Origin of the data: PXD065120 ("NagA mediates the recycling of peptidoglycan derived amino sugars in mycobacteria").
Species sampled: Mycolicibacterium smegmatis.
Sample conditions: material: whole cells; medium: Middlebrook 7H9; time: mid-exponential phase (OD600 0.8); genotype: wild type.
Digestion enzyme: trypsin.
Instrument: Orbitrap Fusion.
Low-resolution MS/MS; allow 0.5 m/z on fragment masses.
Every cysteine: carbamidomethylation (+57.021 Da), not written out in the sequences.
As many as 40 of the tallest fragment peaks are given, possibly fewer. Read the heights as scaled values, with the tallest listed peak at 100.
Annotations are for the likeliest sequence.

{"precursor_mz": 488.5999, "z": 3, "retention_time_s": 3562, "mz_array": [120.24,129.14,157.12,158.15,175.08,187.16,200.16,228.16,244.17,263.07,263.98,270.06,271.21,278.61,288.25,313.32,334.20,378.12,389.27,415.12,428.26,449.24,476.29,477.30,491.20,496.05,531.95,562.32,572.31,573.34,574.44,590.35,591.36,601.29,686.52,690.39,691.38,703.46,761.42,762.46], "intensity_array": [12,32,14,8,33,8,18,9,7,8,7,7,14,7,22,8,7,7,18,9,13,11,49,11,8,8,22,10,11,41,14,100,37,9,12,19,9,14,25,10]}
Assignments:
175.08  y1 +R
288.25  y2 +I
389.27  y3 +T
476.29  y4 +S
590.35  y5 +N
703.46  y6 +L
200.16  b2 +AK
313.32  b3 +L
428.26  b4 +D
690.39  b6 +FD
761.42  b7 +A
271.21  y2-NH3
572.31  y5-H2O
573.34  y5-NH3
157.12  y1-H2O or b3²⁺
120.24  F immonium
477.30  y4 13C
574.44  y5-NH3 13C
591.36  y5 13C
691.38  b6 13C
762.46  b7 13C
Interpretation: AKLDFDALNSTIR, 99%
Backbone bonds with an ion: 10 of 12; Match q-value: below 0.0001; Organism: Mycolicibacterium smegmatis; Measured neutral mass: 1462.778 Da